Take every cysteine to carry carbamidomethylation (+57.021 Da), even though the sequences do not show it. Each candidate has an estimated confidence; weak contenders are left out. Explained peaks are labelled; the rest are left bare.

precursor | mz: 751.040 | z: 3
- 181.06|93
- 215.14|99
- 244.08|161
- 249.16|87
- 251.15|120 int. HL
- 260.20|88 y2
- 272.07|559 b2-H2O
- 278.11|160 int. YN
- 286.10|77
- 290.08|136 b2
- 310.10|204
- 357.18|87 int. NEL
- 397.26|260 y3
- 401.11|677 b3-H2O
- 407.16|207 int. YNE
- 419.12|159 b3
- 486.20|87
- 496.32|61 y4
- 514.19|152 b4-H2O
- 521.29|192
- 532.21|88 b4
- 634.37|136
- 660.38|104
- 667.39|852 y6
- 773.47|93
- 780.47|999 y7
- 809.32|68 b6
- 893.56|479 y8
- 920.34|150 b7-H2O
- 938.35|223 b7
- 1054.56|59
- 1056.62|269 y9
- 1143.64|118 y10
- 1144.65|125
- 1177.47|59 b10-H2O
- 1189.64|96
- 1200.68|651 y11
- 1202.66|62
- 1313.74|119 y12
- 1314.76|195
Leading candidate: ECEIYNELGSYILGNVHLK
How sure: confident, 99%
Molecular formula: C100H155N25O32S | Calculated mass: 2250.0991 Da | Explained intensity: 78% | Cleavages seen: 14 of 18 | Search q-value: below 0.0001 | Source protein: Uncharacterized protein (SMACR_09361, A0A8S8ZBH2) | Protein positions: 161-179 | Protein's organism: Sordaria macrospora | Measured neutral mass: 2250.098 Da

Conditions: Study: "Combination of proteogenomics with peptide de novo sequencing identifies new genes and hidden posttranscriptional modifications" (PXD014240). The sample is from Sordaria macrospora. Conditions of this sample: strain: R19027 (wild type); genotype: wild type; genome: PRJNA391581; material: mycelium; time: 7 days; medium: BMM liquid medium; method: trypsin digestion, pH 8. Cleavage enzyme: trypsin.